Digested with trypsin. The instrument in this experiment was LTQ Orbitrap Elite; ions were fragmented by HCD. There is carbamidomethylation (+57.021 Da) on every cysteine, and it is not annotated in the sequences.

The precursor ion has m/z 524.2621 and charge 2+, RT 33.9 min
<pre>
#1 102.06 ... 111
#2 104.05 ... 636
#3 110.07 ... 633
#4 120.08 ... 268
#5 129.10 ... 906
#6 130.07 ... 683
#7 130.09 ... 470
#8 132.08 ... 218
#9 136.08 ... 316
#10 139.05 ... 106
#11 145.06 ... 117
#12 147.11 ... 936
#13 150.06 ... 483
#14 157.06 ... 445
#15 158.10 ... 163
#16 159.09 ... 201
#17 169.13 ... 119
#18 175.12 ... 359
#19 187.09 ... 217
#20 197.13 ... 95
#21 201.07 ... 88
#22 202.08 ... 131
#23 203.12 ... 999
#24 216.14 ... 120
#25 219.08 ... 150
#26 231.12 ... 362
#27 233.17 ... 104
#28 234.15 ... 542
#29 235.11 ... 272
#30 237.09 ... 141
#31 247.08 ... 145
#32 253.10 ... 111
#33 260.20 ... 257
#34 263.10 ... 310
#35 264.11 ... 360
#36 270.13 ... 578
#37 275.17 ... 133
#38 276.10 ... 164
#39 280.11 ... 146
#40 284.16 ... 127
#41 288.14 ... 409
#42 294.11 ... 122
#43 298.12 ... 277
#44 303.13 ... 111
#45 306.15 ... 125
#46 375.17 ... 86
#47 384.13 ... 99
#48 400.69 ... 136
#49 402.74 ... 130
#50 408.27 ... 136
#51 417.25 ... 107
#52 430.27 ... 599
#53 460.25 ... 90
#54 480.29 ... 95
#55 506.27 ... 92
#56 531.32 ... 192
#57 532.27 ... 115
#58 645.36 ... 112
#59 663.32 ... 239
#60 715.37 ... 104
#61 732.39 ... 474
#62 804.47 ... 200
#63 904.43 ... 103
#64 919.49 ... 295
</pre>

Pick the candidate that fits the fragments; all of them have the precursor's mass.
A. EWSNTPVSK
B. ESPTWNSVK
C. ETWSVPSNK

Candidate A. Matching b and y ions: 6 for A, 1 for B and 1 for C.

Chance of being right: 99%
Matched peaks: 147.11 y1, 234.15 y2, 430.27 y4, 531.32 y5, 645.36 y6, 732.39 y7, 129.10 y1-H2O, 130.09 y1-NH3, 216.14 y2-H2O, 715.37 y7-NH3, 298.12 b2-H2O, 102.06 a1, 288.14 a2, 375.17 a3, 284.16 int(PVS), 303.13 int(SNT), 159.09 imm. W